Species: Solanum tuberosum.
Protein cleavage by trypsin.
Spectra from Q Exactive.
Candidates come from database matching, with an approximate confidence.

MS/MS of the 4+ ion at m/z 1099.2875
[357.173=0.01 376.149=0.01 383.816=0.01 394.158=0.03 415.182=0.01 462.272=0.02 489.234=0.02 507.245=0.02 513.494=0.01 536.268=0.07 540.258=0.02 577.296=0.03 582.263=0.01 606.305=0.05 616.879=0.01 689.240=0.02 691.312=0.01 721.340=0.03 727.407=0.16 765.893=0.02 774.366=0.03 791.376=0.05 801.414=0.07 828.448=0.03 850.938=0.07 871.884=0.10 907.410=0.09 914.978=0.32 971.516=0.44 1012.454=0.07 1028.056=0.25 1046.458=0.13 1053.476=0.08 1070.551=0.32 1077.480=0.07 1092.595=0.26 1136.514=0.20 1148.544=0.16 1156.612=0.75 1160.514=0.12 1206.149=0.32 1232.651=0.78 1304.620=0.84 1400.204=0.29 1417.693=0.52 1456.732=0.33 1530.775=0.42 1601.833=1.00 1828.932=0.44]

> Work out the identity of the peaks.
727.41 (y6+); 828.45 (y7+ +T); 1304.62 (y11+); 1417.69 (y12+ +L); 1530.78 (y13+ +L); 765.89 (y13++); 1601.83 (y14+ +A); 801.41 (y14++); 850.94 (y15++ +V); 1828.93 (y16+ +Q); 914.98 (y16++); 971.52 (y17++ +I); 1028.06 (y18++ +L); 1156.61 (y20++ +EQ); 1206.15 (y21++ +V); 1456.73 (y25++); 394.16 (b3+ +YET); 507.25 (b4+ +L); 606.31 (b5+ +V); 721.34 (b6+ +D); 907.41 (b8+ +AD); 1148.54 (b10+ +LQ); 376.15 (b3-H2O+); 489.23 (b4-H2O+); 774.37 (b7-H2O+); 357.17 (internal DLQ); 415.18 (internal DADL)

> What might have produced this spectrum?
YETLVDADLQGNYNEEEVEQLIQVALLC[Carbamidomethyl]TQSTPTERPK
Chance of being right: 99%

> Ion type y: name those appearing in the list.
y6, y7, y11, y12, y13, y14, y15, y16, y17, y18, y20, y21 and y25.

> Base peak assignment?
m/z 1601.833, ion y14+, the last 14 residues (ALLCTQSTPTERPK), charge 1+.